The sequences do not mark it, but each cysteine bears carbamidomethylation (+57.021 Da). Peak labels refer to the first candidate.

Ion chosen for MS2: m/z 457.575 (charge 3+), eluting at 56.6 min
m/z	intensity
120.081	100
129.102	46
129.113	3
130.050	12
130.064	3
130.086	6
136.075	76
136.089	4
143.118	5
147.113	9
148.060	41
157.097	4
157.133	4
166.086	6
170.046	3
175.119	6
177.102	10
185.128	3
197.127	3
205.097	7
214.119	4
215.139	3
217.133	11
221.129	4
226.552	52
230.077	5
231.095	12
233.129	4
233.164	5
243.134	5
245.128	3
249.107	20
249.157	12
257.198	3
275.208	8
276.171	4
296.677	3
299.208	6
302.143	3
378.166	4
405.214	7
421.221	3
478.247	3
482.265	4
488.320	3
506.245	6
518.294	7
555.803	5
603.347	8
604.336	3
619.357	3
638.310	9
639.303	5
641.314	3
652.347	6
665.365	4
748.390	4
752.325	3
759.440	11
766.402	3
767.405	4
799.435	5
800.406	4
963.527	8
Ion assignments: 147.113 (y1 +K); 275.208 (y2 +K); 488.320 (y4 +NV); 603.347 (y5 +D); 759.440 (y7 +GV); 963.527 (y9 +GF); 482.265 (y9++); 555.803 (y10++ +F); 604.336 (y11++ +P); 129.102 (y1-H2O); 130.086 (y1-NH3); 257.198 (y2-H2O); 233.129 (a2); 120.081 (immonium F); 136.075 (immonium Y)
Sequences that fit:
- YPFGFGVDNVKK [99%]
Mods: none; Molecular formula: C66H95N15O17; Calculated mass: 1369.7030 Da; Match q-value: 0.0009; Protein match: Stage II sporulation protein E (SpoIIE) (Ferpe_0858, H9UBS9); Position in protein: 166-177; Taxon: Fervidobacterium pennivorans; Observed mass: 1369.703 Da

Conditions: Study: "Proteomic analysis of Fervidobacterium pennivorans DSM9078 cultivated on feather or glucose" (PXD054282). The sample analysed here came from Fervidobacterium pennivorans DSM 9078. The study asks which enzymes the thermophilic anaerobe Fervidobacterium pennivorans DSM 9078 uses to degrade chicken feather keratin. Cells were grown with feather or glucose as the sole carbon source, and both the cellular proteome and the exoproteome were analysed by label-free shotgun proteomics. Experimental condition: strain: DSM 9078; genome: CP003260. Proteins were proteolysed with trypsin. Mass spectrometer: Orbitrap Exploris 480.